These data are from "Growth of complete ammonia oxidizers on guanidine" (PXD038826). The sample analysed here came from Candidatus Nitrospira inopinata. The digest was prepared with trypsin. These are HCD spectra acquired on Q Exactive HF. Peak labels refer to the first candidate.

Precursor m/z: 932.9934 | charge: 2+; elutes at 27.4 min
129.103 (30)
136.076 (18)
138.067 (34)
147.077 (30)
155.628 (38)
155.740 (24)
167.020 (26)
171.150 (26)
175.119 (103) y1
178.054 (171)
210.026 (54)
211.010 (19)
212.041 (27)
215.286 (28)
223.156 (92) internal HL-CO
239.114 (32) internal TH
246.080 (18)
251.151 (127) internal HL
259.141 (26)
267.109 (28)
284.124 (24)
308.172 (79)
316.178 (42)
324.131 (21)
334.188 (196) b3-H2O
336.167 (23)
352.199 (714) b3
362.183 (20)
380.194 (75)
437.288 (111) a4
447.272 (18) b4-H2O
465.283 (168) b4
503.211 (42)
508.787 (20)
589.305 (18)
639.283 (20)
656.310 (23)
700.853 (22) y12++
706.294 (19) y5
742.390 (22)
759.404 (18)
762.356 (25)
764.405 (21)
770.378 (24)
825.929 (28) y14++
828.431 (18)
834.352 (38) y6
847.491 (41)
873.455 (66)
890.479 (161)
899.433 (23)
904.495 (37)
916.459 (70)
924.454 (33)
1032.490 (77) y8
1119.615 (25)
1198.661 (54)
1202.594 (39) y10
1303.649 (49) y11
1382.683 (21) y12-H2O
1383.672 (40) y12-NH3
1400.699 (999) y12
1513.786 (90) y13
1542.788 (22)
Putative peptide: ITHLPTGIVVQC(+57.02)QNER (confidence 99%)
Precursor error: +5.2 ppm
Explained intensity: 64%
Bonds covered: 9 of 15
Source protein: Peptide chain release factor 2 (prfB, A0A0S4KRS8)